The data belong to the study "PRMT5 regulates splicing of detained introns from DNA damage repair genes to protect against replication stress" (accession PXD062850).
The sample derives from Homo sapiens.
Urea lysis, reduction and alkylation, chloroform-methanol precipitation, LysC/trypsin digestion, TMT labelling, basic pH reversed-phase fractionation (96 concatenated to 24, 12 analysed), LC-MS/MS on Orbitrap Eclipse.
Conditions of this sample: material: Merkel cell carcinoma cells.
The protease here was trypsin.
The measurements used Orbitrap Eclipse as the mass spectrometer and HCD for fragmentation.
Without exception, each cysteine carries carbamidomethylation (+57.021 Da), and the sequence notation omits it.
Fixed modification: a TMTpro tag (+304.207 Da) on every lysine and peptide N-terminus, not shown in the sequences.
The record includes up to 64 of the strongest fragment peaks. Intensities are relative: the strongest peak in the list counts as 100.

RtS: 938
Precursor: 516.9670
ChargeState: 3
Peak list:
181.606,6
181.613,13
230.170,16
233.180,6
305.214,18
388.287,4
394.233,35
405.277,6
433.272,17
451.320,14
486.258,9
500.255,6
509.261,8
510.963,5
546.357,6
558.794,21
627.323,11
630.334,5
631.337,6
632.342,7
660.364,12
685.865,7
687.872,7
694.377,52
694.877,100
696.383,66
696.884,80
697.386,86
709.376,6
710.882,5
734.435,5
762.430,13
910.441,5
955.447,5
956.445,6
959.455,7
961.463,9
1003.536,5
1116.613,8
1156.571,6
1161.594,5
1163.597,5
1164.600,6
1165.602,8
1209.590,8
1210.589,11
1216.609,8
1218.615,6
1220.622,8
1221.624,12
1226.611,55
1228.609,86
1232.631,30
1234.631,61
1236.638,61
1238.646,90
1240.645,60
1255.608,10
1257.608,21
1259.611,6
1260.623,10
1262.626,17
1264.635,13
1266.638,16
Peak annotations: -
Proposed sequence: none found
Precursor neutral mass: 1547.879 Da